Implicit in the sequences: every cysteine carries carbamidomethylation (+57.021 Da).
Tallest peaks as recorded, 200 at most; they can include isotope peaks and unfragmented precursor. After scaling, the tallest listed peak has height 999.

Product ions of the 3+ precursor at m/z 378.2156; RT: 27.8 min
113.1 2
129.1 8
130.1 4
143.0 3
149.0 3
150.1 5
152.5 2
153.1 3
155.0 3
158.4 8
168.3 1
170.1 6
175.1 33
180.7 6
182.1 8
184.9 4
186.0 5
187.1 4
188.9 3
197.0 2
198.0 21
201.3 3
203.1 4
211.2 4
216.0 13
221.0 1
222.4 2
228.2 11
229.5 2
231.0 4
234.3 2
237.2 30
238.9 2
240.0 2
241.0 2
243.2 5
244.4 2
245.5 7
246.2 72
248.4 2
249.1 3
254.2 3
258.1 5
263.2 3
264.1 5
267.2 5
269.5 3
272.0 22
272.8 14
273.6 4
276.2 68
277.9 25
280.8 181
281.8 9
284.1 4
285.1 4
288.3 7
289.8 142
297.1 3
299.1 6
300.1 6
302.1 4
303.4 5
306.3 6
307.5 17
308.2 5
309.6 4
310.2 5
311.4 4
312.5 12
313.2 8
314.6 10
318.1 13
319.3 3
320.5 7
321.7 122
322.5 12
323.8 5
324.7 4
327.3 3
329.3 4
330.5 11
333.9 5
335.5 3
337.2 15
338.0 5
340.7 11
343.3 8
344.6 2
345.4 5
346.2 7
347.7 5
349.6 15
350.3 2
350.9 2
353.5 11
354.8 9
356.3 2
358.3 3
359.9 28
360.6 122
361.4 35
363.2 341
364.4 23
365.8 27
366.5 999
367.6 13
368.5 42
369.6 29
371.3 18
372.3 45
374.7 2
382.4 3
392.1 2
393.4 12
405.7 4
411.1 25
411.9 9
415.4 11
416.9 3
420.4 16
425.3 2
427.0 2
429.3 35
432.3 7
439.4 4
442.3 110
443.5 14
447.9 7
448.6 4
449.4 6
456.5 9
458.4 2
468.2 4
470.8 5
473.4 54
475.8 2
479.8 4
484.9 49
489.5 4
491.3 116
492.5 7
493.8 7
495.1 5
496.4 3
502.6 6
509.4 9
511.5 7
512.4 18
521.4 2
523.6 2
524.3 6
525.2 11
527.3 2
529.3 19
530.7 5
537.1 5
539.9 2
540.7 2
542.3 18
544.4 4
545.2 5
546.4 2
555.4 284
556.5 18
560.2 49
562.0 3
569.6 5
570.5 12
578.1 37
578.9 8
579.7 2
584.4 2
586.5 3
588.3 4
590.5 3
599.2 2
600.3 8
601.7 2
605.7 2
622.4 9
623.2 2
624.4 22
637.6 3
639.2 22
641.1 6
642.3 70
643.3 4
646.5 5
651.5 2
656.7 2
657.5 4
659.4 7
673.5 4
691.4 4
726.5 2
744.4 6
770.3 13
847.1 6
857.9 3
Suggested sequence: KEIALSQSTR
Estimated probability: 0.99
PTMs: none | Calculated mass: 1131.6248 Da | Precursor error: +0.2 ppm | Share of listed intensity explained: 38%
Annotation:
  363.2 y3
  555.4 b5
  280.8 y5-H2O²⁺
  289.8 y5²⁺
  321.7 b6²⁺
  491.3 y4
  442.3 b4
  246.2 y4²⁺
  642.3 b6
  276.2 y2
  175.1 y1
  364.4 y3 iso1
  624.4 b6-H2O
  556.5 b5 iso1
  443.5 b4 iso1
  492.5 y4 iso1
  643.3 b6 iso1

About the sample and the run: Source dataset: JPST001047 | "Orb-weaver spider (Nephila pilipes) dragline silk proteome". Species sampled: Nephila pilipes. Peptides were produced with trypsin as the protease. What were the spectra measured on? LTQ Orbitrap. Expect fragment mass errors of up to 0.5 m/z.